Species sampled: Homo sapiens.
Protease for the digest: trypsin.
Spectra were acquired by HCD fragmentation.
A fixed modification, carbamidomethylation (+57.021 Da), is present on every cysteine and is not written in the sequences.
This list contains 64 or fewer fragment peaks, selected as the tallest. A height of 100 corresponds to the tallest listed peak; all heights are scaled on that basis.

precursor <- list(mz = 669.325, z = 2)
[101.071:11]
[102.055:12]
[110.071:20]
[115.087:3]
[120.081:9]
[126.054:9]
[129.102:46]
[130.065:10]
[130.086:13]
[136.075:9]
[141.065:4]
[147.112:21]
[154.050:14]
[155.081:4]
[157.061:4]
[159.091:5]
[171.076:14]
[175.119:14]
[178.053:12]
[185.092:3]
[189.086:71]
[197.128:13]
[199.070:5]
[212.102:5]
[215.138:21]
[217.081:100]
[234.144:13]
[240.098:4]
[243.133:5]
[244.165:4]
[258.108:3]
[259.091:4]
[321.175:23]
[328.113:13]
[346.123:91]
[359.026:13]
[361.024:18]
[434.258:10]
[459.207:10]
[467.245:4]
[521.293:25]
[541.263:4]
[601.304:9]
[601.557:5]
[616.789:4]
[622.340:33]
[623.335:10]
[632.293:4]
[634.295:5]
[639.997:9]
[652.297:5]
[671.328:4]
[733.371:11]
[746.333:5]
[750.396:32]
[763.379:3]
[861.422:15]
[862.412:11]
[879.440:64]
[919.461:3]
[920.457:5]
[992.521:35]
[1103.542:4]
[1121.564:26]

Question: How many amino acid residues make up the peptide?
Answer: Residues: 12.

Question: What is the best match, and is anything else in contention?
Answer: SEEIEQTSLSSK 99%

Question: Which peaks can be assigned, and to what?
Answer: 147.112 y1+ +K | 234.144 y2+ +S | 321.175 y3+ +S | 434.258 y4+ +L | 521.293 y5+ +S | 622.340 y6+ +T | 750.396 y7+ +Q | 879.440 y8+ +E | 992.521 y9+ +I | 1121.564 y10+ +E | 217.081 b2+ +SE | 346.123 b3+ +E | 459.207 b4+ +I | 129.102 y1-H2O+ | 130.086 y1-NH3+ | 733.371 y7-NH3+ | 861.422 y8-H2O+ | 862.412 y8-NH3+ | 199.070 b2-H2O+ | 328.113 b3-H2O+ | 189.086 a2+ | 215.138 internal-EI-CO | 240.098 internal-EQ-H2O | 243.133 internal-EI | 258.108 internal-EQ | 259.091 internal-EE | 101.071 immonium Q | 102.055 immonium E